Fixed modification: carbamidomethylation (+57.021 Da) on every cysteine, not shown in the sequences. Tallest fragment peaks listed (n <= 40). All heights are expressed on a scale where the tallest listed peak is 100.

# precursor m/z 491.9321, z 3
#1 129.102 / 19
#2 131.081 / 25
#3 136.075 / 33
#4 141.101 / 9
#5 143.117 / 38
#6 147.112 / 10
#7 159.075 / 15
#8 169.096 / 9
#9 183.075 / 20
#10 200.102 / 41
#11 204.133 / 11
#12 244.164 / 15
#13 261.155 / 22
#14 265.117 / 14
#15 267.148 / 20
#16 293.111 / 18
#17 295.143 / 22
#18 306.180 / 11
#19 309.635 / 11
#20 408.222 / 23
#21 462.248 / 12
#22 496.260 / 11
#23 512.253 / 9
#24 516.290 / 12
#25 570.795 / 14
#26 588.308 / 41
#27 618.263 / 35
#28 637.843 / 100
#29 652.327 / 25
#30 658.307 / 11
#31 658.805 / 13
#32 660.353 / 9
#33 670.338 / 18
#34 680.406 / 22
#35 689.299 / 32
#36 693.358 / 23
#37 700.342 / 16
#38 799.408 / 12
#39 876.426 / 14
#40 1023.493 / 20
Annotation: none made
Rank 1: unassigned

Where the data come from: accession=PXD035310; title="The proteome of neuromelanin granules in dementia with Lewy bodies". Source species: Homo sapiens. Proteins were subjected to digestion with trypsin. MS/MS on Orbitrap Fusion Lumos, fragmentation by HCD.